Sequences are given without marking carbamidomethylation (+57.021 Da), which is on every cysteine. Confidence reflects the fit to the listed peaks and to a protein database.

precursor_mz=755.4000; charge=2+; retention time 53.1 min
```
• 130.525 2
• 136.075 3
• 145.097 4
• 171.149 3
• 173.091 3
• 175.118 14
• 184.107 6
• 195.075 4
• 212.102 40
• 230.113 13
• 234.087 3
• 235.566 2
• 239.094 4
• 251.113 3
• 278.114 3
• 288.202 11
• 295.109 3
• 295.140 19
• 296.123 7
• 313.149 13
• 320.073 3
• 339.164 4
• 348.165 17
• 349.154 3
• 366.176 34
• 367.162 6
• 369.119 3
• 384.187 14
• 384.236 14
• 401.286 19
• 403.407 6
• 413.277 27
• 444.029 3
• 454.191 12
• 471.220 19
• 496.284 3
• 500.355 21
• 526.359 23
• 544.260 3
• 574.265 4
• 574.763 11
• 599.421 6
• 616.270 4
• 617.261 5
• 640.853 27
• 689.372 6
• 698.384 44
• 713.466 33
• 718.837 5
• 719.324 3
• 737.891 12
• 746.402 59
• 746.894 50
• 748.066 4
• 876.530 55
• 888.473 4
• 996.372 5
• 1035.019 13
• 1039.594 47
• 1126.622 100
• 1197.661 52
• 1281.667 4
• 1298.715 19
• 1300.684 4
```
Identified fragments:
175.118,y1 +R
288.202,y2 +L
401.286,y3 +L
500.355,y4 +V
599.421,y5 +V
713.466,y6 +N
876.530,y7 +Y
1039.594,y8 +Y
1126.622,y9 +S
1197.661,y10 +A
1298.715,y11 +T
698.384,y12^2 +P
212.102,b2 +NP
313.149,b3 +T
384.187,b4 +A
471.220,b5 +S
640.853,y11-H2O^2
689.372,y12-H2O^2
195.075,b2-NH3
295.140,b3-H2O
296.123,b3-NH3
366.176,b4-H2O
367.162,b4-NH3
454.191,b5-NH3
616.270,b6-H2O
617.261,b6-NH3
184.107,a2
746.402,p-H2O^2
746.894,p-NH3^2
145.097,int TA-CO
173.091,int TA
278.114,int YN
136.075,imm(Y)
Putative peptide: NPTASYYNVVLLR
Chance of being right: 99%
Modifications: none
Molecular formula: C69H108N18O20
Monoisotopic mass: 1508.7987 Da
Mass error: -8.8 ppm
Cleavages seen: 12 of 12
Observed mass: 1508.785 Da

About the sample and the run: Species of origin: Homo sapiens. Fragmentation used: HCD.